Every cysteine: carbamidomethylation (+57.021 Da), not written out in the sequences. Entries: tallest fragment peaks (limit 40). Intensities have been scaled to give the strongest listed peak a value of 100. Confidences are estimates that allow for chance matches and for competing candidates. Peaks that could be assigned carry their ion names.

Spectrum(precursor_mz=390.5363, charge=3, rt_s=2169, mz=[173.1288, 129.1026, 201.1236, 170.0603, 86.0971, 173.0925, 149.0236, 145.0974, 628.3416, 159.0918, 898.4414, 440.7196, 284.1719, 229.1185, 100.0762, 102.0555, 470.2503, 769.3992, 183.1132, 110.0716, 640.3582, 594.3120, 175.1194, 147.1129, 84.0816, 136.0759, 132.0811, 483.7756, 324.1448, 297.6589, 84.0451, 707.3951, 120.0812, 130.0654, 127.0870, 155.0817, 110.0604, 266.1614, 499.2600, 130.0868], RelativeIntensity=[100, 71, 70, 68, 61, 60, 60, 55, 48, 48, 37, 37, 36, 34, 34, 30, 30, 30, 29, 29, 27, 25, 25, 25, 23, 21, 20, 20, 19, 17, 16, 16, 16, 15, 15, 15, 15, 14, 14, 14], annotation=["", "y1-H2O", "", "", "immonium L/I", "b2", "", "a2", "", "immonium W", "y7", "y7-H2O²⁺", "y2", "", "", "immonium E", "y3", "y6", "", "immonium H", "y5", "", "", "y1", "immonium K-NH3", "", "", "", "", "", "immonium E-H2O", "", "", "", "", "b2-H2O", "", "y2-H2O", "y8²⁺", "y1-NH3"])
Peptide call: ATVEEGIWHK - high, 99%
PTMs: none
Formula: C53H80N14O16
Monoisotopic mass: 1168.5877 Da
Matched intensity: 50%
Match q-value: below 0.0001
Source protein: Uncharacterized protein (Esi_0143_0009, D7FKB3)
Measured neutral mass: 1168.587 Da

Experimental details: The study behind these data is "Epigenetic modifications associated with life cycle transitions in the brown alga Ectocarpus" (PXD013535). The sample was obtained from Ectocarpus siliculosus. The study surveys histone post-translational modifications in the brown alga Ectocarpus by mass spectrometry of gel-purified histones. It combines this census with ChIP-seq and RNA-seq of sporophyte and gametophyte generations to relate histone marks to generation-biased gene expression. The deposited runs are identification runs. Sample conditions: strain: Ec32; material: histones from isolated nuclei; extract: acid-extracted histones, SDS-PAGE gel band, protease digest. enzyme=trypsin. These are HCD spectra acquired on Q Exactive HF-X.